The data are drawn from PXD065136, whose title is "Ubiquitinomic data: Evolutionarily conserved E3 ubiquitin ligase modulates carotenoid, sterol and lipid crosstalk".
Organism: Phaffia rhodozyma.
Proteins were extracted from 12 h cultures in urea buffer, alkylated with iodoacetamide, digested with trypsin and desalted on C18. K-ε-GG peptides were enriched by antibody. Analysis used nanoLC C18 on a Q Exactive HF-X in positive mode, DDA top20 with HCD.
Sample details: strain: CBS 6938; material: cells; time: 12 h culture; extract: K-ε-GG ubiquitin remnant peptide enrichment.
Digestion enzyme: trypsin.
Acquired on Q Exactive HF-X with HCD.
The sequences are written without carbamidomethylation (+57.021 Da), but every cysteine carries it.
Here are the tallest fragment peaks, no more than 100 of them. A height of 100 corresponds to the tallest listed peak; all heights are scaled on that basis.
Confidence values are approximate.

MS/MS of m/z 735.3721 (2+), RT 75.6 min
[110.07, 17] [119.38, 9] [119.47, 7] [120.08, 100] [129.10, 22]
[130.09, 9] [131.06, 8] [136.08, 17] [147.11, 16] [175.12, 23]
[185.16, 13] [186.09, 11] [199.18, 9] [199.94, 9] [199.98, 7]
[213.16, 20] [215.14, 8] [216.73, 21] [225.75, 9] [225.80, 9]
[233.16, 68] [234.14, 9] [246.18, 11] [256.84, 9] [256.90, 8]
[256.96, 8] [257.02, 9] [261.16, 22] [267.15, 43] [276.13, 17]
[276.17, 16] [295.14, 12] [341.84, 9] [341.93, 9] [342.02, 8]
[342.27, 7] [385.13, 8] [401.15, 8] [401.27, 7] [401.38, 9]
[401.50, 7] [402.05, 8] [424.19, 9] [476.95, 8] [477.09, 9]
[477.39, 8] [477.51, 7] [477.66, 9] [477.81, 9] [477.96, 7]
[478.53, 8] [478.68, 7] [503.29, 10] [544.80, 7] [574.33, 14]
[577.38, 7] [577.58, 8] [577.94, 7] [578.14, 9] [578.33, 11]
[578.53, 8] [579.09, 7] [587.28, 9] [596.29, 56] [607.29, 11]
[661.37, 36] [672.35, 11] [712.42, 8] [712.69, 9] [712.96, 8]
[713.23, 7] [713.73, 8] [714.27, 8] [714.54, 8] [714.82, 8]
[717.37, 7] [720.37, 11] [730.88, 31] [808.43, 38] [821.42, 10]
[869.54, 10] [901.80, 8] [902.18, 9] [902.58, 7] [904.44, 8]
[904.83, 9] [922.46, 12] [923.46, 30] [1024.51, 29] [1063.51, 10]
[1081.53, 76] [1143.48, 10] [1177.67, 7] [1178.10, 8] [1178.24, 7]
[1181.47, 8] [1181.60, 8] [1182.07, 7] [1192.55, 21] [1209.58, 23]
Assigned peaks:
175.12 → y1
276.17 → y2
503.29 → y4
574.33 → y5
661.37 → y6
808.43 → y7
923.46 → y8
1024.51 → y9
1081.53 → y10
1209.58 → y11
261.16 → b2
1063.51 → y10-H2O
1192.55 → y11-NH3
596.29 → y11-H2O^2
233.16 → a2
186.09 → internal-QG
215.14 → internal-IT
276.13 → internal-FQ
120.08 → imm. F
Proposed sequence: LFQGTDFSANITR
ID confidence: 99%
Elemental formula: C65H100N18O21
Bonds covered: 10 of 12
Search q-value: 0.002
Protein: non-chaperonin molecular chaperone ATPase (A0A0F7ST05)
Species: Phaffia rhodozyma
Measured neutral mass: 1468.730 Da
Cleavage: one end was not made by the enzyme
Stretches of unproven order: L1-F2, N10-I11